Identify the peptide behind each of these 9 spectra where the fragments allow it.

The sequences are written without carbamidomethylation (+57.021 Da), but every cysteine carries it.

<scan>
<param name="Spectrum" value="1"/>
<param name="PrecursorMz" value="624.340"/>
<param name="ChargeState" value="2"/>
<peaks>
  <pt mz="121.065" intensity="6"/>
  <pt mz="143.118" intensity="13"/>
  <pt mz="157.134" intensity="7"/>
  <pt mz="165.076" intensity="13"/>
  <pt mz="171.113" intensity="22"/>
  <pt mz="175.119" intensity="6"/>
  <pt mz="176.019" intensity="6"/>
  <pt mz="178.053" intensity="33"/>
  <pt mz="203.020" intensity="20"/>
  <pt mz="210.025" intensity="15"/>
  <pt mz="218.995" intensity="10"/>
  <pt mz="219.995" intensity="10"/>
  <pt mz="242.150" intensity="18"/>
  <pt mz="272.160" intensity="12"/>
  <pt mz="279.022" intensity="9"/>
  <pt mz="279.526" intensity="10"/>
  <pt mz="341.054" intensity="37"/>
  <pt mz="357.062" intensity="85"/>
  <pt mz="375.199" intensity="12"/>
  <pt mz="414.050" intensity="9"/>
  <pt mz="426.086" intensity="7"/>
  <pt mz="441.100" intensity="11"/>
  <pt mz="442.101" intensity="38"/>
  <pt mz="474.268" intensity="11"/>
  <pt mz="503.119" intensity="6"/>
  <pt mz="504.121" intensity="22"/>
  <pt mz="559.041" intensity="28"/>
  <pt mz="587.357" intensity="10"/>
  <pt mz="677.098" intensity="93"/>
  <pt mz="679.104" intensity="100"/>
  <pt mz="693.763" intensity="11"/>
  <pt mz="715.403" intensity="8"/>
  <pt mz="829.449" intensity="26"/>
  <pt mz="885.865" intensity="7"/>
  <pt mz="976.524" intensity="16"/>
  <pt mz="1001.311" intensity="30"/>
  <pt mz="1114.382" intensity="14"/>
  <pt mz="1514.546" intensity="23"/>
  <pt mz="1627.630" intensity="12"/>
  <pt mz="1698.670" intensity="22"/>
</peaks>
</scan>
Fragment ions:
* 829.449 = y(7)
* 976.524 = y(8)
* 272.160 = b(3)
* 375.199 = y(3)
* 474.268 = y(4)
* 587.357 = y(5)
* 715.403 = y(6)
* 175.119 = y(1)
Putative IDs:
* SALFNQIVAER, probability 90%
Modifications: none
Calculated mass: 1246.6670 Da
Explained intensity: 12%
Protein match: tRNA pseudouridine synthase D (truD, Q8X7Y6)
Precursor neutral mass: 1246.665 Da
Order not fixed by the main ion series: S1-L3, A9-E10

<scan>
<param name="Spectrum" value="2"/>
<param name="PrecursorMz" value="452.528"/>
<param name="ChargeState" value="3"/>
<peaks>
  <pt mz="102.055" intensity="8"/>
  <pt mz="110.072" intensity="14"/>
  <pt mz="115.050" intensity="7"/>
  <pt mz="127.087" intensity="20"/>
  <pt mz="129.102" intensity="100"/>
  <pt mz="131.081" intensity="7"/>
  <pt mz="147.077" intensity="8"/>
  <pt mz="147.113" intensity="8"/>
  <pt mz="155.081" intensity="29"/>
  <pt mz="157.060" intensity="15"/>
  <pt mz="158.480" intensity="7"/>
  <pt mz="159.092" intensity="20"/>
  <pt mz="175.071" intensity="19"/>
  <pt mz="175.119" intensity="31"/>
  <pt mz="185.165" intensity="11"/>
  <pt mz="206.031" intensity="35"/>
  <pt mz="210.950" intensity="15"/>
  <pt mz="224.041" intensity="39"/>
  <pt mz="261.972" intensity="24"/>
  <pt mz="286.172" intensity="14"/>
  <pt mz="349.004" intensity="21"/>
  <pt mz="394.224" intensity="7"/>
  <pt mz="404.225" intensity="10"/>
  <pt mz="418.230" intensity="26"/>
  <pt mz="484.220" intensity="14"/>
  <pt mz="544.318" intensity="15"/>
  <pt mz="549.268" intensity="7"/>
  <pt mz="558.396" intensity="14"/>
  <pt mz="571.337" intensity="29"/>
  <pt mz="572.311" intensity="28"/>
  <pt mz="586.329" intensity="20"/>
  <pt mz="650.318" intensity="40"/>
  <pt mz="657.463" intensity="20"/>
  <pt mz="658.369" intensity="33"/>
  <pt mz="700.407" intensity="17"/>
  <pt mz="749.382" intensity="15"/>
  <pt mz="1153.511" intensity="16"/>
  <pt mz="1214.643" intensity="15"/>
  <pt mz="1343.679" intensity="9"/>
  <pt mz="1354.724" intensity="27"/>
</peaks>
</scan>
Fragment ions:
* 175.119 = y(1)
* 159.092 = imm W
* 175.071 = a(2)
* 1153.511 = y(8)
* 484.220 = y(7)++
* 102.055 = imm E
Putative IDs:
* SDWMEM(ox)EKQR, probability 65%
* SDWM(ox)EMEKQR, probability 25%
Protein match: Peptide chain release factor 3 (prfC, P0A7I6)
Precursor neutral mass: 1354.562 Da

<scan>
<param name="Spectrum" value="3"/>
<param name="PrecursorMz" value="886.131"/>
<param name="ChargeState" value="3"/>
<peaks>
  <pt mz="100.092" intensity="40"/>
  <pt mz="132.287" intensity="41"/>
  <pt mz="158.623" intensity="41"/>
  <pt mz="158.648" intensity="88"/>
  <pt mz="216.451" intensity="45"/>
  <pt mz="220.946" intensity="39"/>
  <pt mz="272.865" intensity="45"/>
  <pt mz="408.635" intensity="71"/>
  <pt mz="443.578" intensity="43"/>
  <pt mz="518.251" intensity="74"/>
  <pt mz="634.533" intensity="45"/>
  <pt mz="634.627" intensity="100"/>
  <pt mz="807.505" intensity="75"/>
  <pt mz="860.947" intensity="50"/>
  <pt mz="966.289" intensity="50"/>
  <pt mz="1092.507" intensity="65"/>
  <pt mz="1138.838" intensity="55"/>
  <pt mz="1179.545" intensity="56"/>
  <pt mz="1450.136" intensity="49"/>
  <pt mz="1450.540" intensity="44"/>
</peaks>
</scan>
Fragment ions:
* 807.505 = b(7)
* 518.251 = y(10)++
* 1092.507 = y(11)
* 1179.545 = y(12)
Putative IDs:
* VRIDPIIVAQDGSLSGPGMACTTVAK, probability 60%
* anything else, probability 40%
Precursor neutral mass: 2655.371 Da

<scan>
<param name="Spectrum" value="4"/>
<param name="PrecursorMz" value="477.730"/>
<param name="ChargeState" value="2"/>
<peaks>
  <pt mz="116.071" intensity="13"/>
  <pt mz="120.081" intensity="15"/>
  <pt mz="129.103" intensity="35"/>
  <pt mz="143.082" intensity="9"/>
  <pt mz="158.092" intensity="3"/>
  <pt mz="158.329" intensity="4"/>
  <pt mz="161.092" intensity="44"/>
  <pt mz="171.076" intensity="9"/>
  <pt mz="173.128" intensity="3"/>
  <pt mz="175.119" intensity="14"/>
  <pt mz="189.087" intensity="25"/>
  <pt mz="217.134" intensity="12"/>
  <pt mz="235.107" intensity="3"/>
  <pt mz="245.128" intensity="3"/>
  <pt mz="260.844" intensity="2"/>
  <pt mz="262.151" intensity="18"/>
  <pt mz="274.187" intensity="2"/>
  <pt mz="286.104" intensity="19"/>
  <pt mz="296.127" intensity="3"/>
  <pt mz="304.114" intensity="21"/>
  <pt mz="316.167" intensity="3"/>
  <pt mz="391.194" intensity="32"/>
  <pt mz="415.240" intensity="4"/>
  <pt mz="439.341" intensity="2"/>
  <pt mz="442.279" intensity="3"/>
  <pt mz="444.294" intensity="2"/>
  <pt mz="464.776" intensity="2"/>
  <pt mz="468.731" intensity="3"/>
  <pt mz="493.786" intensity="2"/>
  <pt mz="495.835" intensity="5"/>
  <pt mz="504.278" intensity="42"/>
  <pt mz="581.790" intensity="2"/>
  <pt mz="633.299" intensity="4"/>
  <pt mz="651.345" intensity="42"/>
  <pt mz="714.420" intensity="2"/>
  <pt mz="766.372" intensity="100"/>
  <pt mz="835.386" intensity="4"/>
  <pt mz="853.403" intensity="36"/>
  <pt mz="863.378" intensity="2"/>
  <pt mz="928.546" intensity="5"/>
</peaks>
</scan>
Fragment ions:
* 766.372 = y(6)
* 161.092 = a(2)
* 504.278 = y(4)
* 651.345 = y(5)
* 853.403 = y(7)
* 391.194 = y(3)
* 189.087 = b(2)
* 304.114 = b(3)
* 286.104 = b(3)-H2O
* 262.151 = y(2)
* 120.081 = imm F
* 175.119 = y(1)
* 171.076 = b(2)-H2O
* 158.092 = y(1)-NH3
Putative IDs:
* TSDFIESR, probability 99%
Modifications: none
Calculated mass: 953.4454 Da
Explained intensity: 76%
Protein match: ADP-L-glycero-D-manno-heptose-6-epimerase (hldD, P67911)
Precursor neutral mass: 953.445 Da
Order not fixed by the main ion series: none

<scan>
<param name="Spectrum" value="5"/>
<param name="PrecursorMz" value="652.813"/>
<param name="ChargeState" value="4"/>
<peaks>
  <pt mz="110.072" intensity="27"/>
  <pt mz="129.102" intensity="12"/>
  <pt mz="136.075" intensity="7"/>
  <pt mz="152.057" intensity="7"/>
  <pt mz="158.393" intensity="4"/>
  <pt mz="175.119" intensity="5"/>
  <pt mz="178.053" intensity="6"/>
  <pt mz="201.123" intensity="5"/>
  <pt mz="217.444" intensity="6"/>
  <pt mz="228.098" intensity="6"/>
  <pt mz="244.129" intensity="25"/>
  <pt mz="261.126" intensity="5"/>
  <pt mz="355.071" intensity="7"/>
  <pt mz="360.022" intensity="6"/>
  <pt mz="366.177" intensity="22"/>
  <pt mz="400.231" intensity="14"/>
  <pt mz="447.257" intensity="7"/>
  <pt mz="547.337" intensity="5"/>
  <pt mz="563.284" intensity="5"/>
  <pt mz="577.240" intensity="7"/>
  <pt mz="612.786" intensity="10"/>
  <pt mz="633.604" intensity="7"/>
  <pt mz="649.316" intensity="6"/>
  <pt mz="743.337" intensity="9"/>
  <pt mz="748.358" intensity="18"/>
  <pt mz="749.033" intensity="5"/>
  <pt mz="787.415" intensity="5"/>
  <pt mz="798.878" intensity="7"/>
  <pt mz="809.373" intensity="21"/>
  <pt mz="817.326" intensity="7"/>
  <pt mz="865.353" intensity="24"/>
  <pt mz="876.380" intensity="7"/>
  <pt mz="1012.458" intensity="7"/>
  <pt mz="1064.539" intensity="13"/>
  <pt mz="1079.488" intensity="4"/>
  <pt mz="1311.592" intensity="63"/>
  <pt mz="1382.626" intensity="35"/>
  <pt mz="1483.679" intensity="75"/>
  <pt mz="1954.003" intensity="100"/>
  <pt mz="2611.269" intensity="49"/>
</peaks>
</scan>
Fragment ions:
* 1483.679 = y(13)
* 1311.592 = y(11)
* 1382.626 = y(12)
* 110.072 = imm H
* 366.177 = b(3)
* 748.358 = y(19)+++
* 1064.539 = y(9)
* 612.786 = y(10)++
* 136.075 = imm Y
* 798.878 = y(14)++
* 1012.458 = b(8)
* 649.316 = b(11)++
* 175.119 = y(1)
* 201.123 = a(2)
* 563.284 = b(9)++
* 547.337 = y(4)
Putative IDs:
* DIHPKYEEITASCSCGNVMKIR, probability 90%
Modifications: only the fixed ones
Calculated mass: 2607.2244 Da
Explained intensity: 47%
Protein match: Large ribosomal subunit protein bL31 (rpmE, P0A7N0)
Precursor neutral mass: 2607.223 Da
Order not fixed by the main ion series: D1-H3, P4-E8, S14-V18, M19-I21

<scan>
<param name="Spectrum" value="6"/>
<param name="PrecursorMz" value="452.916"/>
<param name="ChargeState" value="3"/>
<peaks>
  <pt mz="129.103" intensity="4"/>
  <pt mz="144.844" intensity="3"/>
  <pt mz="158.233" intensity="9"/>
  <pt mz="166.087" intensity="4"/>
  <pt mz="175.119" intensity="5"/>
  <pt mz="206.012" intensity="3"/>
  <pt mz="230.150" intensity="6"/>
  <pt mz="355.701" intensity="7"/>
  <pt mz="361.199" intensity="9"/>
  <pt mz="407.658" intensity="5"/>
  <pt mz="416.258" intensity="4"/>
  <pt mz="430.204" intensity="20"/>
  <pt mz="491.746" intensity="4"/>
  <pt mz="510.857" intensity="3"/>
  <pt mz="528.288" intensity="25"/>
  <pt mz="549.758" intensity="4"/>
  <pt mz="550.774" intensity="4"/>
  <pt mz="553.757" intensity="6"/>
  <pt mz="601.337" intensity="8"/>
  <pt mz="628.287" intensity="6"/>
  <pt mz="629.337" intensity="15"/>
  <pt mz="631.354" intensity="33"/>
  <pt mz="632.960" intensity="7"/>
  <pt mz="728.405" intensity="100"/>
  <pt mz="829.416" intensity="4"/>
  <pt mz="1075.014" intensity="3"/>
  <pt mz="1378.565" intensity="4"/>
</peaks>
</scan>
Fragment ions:
* 728.405 = y(8)
* 631.354 = y(7)
* 528.288 = b(5)
* 629.337 = b(6)
* 601.337 = a(6)
* 355.701 = y(8)-H2O++
* 175.119 = y(1)
* 416.258 = y(4)
Putative IDs:
* ARTAQTPGGTGALR, probability 90%
Modifications: none
Calculated mass: 1355.7270 Da
Explained intensity: 64%
Protein match: Aspartate aminotransferase (aspC, P00509)
Precursor neutral mass: 1355.726 Da
Order not fixed by the main ion series: A1-Q5, G8-T10, G11-L13

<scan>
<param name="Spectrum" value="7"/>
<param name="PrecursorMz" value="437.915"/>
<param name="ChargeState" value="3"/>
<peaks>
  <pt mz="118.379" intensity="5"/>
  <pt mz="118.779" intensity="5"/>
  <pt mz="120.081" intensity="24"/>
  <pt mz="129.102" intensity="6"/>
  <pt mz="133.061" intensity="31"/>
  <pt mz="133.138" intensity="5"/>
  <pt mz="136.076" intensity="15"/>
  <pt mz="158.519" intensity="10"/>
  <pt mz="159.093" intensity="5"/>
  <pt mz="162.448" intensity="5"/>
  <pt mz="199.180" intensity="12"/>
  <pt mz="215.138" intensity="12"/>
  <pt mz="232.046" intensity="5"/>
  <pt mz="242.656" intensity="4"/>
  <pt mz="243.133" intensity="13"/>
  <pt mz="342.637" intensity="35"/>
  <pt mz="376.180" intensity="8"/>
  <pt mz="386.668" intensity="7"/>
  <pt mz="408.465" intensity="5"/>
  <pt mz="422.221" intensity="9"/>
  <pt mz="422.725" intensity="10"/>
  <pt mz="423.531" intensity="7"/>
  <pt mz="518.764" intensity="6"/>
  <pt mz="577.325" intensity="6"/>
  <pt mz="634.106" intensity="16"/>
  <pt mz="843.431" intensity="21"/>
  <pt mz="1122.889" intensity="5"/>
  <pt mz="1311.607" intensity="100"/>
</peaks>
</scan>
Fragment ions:
* 843.431 = y(7)
* 136.076 = imm Y
* 243.133 = b(2)
* 215.138 = a(2)
* 422.725 = y(7)++ iso1
* 422.221 = y(7)++
* 129.102 = y(1)-H2O
Putative IDs:
* IELLPYHELGK, probability 60%
* anything else, probability 40%
Precursor neutral mass: 1310.723 Da

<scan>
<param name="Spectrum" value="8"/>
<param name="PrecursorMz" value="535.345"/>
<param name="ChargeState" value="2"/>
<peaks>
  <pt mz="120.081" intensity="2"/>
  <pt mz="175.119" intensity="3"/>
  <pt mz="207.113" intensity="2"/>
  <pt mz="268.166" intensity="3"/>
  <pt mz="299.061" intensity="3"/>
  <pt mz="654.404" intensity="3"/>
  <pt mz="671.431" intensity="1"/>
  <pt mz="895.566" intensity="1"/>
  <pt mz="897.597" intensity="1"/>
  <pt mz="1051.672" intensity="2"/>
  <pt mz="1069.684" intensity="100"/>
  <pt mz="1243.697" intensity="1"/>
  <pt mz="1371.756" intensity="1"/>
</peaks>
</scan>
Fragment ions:
* 1069.684 = parent
* 268.166 = b(3)-H2O
* 175.119 = y(1)
* 654.404 = y(6)-NH3
* 897.597 = y(8)
* 671.431 = y(6)
* 895.566 = b(9)
Putative IDs:
* ATLLGLGLRR, probability 90%
Modifications: none
Calculated mass: 1068.6768 Da
Explained intensity: 90%
Protein match: Large ribosomal subunit protein uL30 (rpmD, P0AG53)
Precursor neutral mass: 1068.675 Da
Order not fixed by the main ion series: A1-T2, G5-R9

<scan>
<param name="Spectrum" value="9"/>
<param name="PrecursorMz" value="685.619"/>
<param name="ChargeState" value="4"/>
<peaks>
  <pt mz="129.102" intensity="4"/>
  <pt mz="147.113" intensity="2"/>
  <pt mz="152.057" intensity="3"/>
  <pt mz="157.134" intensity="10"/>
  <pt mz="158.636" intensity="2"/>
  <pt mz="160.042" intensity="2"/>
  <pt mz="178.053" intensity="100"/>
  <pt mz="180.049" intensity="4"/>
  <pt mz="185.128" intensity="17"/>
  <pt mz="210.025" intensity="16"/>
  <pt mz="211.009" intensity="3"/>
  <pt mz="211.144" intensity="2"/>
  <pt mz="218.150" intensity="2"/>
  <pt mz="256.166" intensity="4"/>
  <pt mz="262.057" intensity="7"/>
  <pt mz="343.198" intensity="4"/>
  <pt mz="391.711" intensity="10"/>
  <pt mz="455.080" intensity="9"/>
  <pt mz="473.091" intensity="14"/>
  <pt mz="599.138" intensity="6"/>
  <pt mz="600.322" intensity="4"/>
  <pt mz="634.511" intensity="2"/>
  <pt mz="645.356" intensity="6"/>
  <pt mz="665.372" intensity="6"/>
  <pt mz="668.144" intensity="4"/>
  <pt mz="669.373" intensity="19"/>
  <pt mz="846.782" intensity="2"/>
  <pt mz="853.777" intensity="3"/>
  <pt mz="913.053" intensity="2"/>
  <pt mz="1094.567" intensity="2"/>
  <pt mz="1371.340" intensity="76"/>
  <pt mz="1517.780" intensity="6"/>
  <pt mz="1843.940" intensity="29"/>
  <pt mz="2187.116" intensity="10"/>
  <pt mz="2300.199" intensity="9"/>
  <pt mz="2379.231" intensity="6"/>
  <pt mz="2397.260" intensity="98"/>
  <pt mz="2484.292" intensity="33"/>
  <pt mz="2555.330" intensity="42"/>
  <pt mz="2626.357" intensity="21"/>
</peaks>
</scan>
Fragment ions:
* 2397.260 = y(22)
* 2555.330 = y(24)
* 2484.292 = y(23)
* 1843.940 = y(17)
* 2626.357 = y(25)
* 185.128 = b(2)
* 157.134 = a(2)
* 2187.116 = y(20)
* 2300.199 = y(21)
* 665.372 = y(6)
* 1517.780 = y(14)
* 2379.231 = y(22)-H2O
* 256.166 = b(3)
* 343.198 = b(4)
* 211.144 = int(PL)
Putative IDs:
* LAASPLTNKPQTPSRPASEQPPAQPR, probability 90%
Modifications: none
Calculated mass: 2738.4464 Da
Explained intensity: 49%
Protein match: Methyl-accepting chemotaxis protein II (tar, P07017)
Precursor neutral mass: 2738.447 Da
Order not fixed by the main ion series: T7-K9, P10-T12, P13-Q20, P21-R26

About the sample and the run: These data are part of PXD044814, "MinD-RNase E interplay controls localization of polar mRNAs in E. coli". The sample under study is from Escherichia coli. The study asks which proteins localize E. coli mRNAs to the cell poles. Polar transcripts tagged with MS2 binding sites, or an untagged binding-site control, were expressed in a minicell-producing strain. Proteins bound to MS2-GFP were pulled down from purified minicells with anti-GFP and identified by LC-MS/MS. The proteins had been digested by trypsin. Source instrument: Q Exactive Plus. Processing: isotope clusters collapsed and converted to charge 1; other peaks left as measured.